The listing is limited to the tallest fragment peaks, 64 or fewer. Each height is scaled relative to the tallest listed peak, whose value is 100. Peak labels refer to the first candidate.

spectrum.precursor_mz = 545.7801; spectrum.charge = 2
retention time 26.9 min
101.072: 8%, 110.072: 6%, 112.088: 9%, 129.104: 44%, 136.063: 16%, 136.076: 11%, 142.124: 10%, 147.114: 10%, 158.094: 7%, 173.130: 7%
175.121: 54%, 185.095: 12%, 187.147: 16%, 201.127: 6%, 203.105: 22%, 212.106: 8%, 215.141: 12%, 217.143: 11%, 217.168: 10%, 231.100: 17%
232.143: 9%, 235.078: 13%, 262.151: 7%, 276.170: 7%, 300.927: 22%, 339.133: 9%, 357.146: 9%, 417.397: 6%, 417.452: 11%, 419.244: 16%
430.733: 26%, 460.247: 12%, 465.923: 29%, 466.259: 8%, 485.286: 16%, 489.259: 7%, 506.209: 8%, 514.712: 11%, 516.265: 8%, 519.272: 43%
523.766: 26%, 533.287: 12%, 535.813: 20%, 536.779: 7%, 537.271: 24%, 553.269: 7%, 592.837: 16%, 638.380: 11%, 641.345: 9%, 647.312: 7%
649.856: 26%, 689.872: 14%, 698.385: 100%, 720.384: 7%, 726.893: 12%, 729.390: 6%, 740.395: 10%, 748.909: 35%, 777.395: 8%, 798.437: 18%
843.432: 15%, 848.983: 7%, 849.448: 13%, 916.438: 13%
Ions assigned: {"175.121": "y1", "419.244": "y3", "533.287": "y4", "430.733": "y7(2+)", "231.100": "b2", "916.438": "b8", "158.094": "y1-NH3", "516.265": "y4-NH3", "729.390": "y6-NH3", "843.432": "y7-NH3", "203.105": "a2", "536.779": "precursor-H2O(2+)", "537.271": "precursor-NH3(2+)", "112.088": "imm. R-NH3"}
Plausible peptides:
  TENGRNPFR, probable
Elemental formula: C45H71N17O15
Calculated mass: 1089.5316 Da
Bond coverage: 4 of 8
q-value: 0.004
Residues whose order the peaks leave open: T1-E2, N3-R5, P7-F8

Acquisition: Recorded for this sample: material: bacterial cells; medium: meat simulation medium; time: exponential growth phase. Protease for the digest: trypsin. Measured on Q Exactive HF-X (HCD).